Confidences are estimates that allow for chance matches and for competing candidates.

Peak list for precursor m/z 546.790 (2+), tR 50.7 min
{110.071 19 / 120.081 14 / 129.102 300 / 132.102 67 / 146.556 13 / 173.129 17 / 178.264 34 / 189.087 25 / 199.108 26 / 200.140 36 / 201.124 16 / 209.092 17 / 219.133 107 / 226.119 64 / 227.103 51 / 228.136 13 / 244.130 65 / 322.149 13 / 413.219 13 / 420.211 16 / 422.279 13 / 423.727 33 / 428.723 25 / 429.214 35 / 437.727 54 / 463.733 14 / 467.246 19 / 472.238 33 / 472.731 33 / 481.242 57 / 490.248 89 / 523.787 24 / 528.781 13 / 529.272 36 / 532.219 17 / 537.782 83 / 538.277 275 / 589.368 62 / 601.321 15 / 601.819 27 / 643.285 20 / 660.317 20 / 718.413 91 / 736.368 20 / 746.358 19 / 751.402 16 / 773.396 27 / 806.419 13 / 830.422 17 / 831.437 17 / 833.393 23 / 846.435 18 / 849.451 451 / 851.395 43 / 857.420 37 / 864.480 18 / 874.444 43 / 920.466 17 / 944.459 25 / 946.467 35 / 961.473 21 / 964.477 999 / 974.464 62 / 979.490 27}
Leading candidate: KDMERLTSL
Match confidence: 99%
Mods: none; Formula: C45H81N13O16S; Theoretical neutral mass: 1091.5645 Da; Matched intensity: 72%; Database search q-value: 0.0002; Protein: Protein SON (SON, P18583); Residues: 1740-1748
Peak assignments: y8 = 964.48, y7 = 849.45, precursor-NH3^2 = 538.28, y2 = 219.13, y6 = 718.41, precursor-H2O^2 = 537.78, y1 = 132.10, b2 = 244.13, b2-H2O = 226.12, y5 = 589.37, b8^2 = 481.24, b7^2 = 437.73, b2-NH3 = 227.10, b7 = 874.44, b7-NH3 = 857.42, b7-NH3^2 = 429.21, y8-H2O = 946.47, b8-NH3^2 = 472.73, b8-H2O^2 = 472.24, b6 = 773.40, b8-NH3 = 944.46, b7-H2O^2 = 428.72, int. TS = 189.09, b8 = 961.47, b5 = 660.32, b5-NH3 = 643.29, y7-H2O = 831.44, int. DMER = 532.22, y2-H2O = 201.12, b5-NH3^2 = 322.15

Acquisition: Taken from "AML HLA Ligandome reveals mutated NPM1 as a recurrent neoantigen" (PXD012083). Sample organism: Homo sapiens. Experimental condition: clinical group: acute myeloid leukemia; extract: HLA-bound peptides (immunoprecipitation). No digest: the peptides were measured without adding a protease. Peptide fragmentation: HCD.